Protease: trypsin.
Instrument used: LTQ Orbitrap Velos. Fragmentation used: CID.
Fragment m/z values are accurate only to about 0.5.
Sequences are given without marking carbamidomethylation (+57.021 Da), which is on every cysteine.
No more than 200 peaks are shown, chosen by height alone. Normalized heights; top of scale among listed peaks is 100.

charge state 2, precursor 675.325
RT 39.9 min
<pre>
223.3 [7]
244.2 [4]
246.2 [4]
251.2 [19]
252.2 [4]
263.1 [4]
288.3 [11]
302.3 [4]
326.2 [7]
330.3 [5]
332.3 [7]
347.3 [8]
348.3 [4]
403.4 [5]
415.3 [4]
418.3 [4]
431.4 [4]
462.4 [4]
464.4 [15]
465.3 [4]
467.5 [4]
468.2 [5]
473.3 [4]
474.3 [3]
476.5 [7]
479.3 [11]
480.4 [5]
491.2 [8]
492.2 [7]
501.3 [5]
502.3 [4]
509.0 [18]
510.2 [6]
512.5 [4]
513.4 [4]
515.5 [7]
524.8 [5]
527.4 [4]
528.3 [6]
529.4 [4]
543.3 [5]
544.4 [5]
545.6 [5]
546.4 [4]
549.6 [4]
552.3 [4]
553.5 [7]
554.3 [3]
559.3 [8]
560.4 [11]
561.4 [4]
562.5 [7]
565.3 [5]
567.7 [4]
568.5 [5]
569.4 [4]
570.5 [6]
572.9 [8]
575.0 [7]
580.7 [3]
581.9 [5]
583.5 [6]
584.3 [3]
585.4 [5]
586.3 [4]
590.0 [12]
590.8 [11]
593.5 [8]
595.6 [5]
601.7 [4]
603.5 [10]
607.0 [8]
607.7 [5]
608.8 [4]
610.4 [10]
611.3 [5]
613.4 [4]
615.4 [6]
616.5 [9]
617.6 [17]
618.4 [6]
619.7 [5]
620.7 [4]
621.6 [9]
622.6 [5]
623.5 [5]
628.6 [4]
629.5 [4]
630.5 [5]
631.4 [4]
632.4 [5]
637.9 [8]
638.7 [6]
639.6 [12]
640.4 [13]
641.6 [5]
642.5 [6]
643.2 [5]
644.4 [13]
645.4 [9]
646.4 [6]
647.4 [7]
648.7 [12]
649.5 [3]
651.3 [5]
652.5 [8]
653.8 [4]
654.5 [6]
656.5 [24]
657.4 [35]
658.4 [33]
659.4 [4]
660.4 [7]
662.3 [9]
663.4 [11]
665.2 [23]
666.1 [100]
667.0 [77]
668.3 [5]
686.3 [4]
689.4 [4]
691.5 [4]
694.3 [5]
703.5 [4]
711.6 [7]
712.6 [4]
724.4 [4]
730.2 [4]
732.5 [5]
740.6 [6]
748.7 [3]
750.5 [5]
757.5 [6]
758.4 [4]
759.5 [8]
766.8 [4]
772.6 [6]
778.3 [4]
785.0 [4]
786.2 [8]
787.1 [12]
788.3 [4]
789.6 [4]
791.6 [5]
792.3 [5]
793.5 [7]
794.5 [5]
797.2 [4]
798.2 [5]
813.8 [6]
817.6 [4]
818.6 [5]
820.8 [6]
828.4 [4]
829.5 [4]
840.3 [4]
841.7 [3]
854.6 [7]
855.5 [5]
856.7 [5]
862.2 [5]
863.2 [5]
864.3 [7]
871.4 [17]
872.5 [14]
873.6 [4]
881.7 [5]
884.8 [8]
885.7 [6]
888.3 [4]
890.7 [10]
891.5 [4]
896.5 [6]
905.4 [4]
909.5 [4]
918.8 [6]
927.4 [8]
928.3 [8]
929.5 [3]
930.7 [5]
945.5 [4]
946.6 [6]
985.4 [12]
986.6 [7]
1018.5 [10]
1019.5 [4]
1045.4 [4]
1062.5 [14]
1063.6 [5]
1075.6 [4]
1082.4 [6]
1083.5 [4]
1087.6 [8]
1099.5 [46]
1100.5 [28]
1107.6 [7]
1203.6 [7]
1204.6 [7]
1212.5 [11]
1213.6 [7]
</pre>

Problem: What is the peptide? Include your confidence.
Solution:
  HLNNNFMFGQK [90%]

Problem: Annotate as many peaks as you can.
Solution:
- 251.2: b2
- 332.3: y3
- 347.3: b3-H2O
- 479.3: y4 or b4
- 607.0: y10++
- 610.4: y5
- 611.3: y5 iso1
- 666.1: precursor-H2O++
- 871.4: y7 or b7
- 985.4: y8
- 986.6: y8 iso1
- 1018.5: b8
- 1019.5: b8 iso1
- 1099.5: y9
- 1100.5: y9 iso1
- 1203.6: b10
- 1212.5: y10
- 1213.6: y10 iso1

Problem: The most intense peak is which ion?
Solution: It is precursor-H2O++ at m/z 666.1: the whole peptide after loss of water.